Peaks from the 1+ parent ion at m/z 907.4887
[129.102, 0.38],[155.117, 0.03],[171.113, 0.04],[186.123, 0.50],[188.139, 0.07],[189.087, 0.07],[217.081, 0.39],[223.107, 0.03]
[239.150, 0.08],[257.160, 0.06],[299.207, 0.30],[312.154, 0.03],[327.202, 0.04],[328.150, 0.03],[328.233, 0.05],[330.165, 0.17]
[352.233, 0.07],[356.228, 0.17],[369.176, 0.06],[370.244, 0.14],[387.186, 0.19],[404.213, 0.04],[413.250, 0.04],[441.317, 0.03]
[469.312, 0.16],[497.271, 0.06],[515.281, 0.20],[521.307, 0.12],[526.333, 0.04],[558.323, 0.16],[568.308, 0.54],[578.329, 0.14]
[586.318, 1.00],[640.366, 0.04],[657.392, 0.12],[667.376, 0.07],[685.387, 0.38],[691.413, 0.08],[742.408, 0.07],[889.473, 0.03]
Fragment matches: 223.107 = y2+ +GF, 521.307 = y5+ +KAV, 578.329 = y6+ +G, 691.413 = y7+ +I, 217.081 = b2+ +SE, 330.165 = b3+ +I, 387.186 = b4+ +G, 515.281 = b5+ +K, 586.318 = b6+ +A, 685.387 = b7+ +V, 742.408 = b8+ +G, 369.176 = b4-H2O+, 497.271 = b5-H2O+, 568.308 = b6-H2O+, 667.376 = b7-H2O+, 189.087 = a2+, 558.323 = a6+, 657.392 = a7+, 889.473 = prec-H2O+, 171.113 = internal IG, 186.123 = internal GK, 257.160 = internal GKA, 299.207 = internal IGK, 356.228 = internal GKAV, 370.244 = internal IGKA
Top candidate: SEIGKAVGF
Probability: 0.99
Other contenders: n/a
PTMs: none
Mass error: +0.4 ppm
Matched intensity: 82%
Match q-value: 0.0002
Stretches of unproven order: S1-E2

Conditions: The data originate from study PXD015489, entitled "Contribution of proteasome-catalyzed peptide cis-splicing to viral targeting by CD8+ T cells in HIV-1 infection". The sample originates from Homo sapiens. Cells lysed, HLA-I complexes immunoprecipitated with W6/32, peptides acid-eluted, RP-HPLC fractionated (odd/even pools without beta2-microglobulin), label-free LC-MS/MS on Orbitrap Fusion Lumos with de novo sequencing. The sample: strain: C8166; material: T cell line cells; treatment: uninfected; extract: HLA class I-bound peptides (W6/32 immunoprecipitation). Keep in mind that nobody digested this sample with a protease before measuring it. For these measurements the instrument was Orbitrap Fusion Lumos.